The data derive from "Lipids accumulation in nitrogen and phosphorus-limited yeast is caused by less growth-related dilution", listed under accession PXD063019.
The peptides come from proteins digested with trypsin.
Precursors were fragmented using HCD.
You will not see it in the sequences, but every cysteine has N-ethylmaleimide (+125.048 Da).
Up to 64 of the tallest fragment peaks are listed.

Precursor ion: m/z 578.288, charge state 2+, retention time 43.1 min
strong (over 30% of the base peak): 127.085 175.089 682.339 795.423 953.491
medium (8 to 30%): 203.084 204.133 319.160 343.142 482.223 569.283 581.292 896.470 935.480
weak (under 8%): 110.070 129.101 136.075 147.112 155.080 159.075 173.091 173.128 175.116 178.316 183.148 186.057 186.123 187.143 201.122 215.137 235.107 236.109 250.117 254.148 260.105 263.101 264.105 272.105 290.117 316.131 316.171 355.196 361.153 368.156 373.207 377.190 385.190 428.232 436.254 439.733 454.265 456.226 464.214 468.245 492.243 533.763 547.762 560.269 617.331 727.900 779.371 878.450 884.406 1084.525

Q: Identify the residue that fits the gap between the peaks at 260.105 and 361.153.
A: Gap of 101.048 observed, consistent with residue mass 101.048 for threonine (T).

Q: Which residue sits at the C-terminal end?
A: That is lysine (K).

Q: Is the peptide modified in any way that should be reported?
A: No modifications to list.

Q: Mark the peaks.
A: 147.112: y1 | 204.133: y2 | 319.160: y3 | 482.223: y4 | 581.292: y5 | 682.339: y6 | 795.423: y7 | 896.470: y8 | 953.491: y9 | 1084.525: y10 | 203.084: b2 | 260.105: b3 | 361.153: b4 | 129.101: y1-H2O | 186.123: y2-H2O | 464.214: y4-H2O | 878.450: y8-H2O | 439.733: y8-H2O²⁺ | 935.480: y9-H2O | 468.245: y9-H2O²⁺ | 533.763: y10-H2O²⁺ | 343.142: b4-H2O | 456.226: b5-H2O | 175.089: a2 | 569.283: parent-H2O²⁺ | 159.075: internal GT | 173.128: internal TV-CO | 187.143: internal TI-CO | 201.122: internal TV | 215.137: internal TI | 272.105: internal MGT-H2O | 290.117: internal MGT | 373.207: internal GTIT | 136.075: imm(Y)

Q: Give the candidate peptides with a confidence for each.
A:
* AMGTITVYDGK - secure

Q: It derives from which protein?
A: BY PROTMAP: gi|647396724|emb|CDR39189.1| RHTO0S04e02630g1_1 [Rhodosporidium toruloides] (FGENESH: predicted gene_9.251, A0A0K3CH50, Rhodotorula toruloides), residues 571 to 581; number of other genes with the same peptide: 1.

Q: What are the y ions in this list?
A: y1, y2, y3, y4, y5, y6, y7, y8, y9 and y10.

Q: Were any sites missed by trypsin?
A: No missed cleavages.

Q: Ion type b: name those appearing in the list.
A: b2, b3 and b4.